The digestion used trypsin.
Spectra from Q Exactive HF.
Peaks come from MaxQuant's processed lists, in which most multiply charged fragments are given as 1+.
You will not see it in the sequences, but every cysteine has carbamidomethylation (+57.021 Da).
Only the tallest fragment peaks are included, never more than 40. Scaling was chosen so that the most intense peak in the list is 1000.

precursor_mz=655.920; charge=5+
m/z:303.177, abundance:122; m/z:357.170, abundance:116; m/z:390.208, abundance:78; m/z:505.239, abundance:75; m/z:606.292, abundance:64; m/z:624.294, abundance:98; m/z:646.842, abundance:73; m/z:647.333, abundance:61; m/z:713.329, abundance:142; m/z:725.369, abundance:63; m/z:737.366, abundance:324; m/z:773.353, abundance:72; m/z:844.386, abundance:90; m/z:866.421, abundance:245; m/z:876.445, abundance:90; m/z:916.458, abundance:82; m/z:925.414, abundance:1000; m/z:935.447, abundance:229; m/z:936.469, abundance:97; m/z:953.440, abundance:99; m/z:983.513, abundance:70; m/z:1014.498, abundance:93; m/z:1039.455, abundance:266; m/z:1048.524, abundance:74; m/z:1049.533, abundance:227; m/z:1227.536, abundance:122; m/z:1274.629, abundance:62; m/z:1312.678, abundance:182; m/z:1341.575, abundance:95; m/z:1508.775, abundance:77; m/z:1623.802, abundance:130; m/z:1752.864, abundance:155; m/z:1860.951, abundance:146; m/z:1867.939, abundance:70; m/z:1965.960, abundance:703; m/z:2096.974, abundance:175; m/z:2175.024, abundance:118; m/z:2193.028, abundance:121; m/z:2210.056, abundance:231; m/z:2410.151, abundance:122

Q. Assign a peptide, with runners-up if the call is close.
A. TAWHAGLESILNRPISTSNSTNPDAHDSQR - 99%

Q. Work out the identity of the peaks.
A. 303.18 = y2; 357.17 = y6²⁺; 390.21 = y3; 505.24 = y4; 624.29 = b6; 647.33 = b12²⁺; 713.33 = y6; 737.37 = b7; 866.42 = b8; 925.41 = y8; 935.45 = b9-H2O; 953.44 = b9; 1039.46 = y9; 1048.52 = b10-H2O; 1227.54 = y11; 1341.58 = y12; 2096.97 = y19; 2193.03 = y20-NH3; 2210.06 = y20; 2410.15 = y22

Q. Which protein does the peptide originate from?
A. Linoleate diol synthase (SMACR_09193, A0A8S9A3N1), residues 733 to 762.

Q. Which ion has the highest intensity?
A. Ion y8 is the peak at m/z 925.414: the last 8 residues (PDAHDSQR), charge 1+.

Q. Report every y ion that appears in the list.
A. y2, y3, y4, y6, y8, y9, y11, y12, y19, y20 and y22.